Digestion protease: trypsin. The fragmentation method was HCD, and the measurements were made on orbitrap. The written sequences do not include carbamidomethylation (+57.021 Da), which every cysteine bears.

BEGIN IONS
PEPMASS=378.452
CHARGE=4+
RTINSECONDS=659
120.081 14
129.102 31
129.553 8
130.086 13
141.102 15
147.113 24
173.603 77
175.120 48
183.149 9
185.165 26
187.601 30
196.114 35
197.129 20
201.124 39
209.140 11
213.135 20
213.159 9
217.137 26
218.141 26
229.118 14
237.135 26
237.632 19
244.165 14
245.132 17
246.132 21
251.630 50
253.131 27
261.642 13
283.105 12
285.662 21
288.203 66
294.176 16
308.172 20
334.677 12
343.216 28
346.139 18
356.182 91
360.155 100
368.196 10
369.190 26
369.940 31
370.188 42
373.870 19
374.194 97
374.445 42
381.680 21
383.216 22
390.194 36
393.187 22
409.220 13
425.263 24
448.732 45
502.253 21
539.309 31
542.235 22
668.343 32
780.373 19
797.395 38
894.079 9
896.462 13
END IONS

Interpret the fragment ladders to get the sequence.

Neutral mass 1509.779 Da (precursor m/z 378.452, 4+).

In the y series, reading runs from the C-terminus and begins at water plus a proton (19.018):
y1 175.120: +156.102 = R
y2 288.203: +113.083 = L/I
y3 425.263: +137.060 = H
y4 539.309: +114.046 = N
y5 668.343: +129.034 = E
y6 797.395: +129.052 = E
y7 896.462: +99.067 = V
How far from the last y ion to MH+? 614.32 = residues left unassigned

From a start of one proton (1.007), the b ions read from the N-terminal end:
b2 237.135: +236.128 = a gap that may be H + V (this step gives no order)
b3 374.194: +137.059 = H
b4 502.253: +128.059 = Q

Between the cleavages of b 502.253 and y 896.462, by the precursor mass: 113.08 = L/I

Sequence with mass gaps: <236.128>HQLVEENHLR. I and L are not distinguished.

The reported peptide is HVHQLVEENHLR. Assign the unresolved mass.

Gap 236.128 -> HV (236.127)
Peptide mass: 1509.780 Da (calculated).

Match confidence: 99%
Assignments: {"y1+": 175.12, "LV-CO internal": 185.17, "b3++": 187.60, "VE-CO internal": 201.12, "a2+": 209.14, "y3++": 213.14, "LV internal": 213.16, "VE internal": 229.12, "b2+": 237.14, "b4++": 251.63, "y4-NH3++": 261.64, "y2+": 288.20, "b5++": 308.17, "y5++": 334.68, "b3-H2O+": 356.18, "b3+": 374.19, "y6-H2O++": 390.19, "y3+": 425.26, "y7++": 448.73, "b4+": 502.25, "y4+": 539.31, "y5+": 668.34, "y6-NH3+": 780.37, "y6+": 797.40, "y7+": 896.46}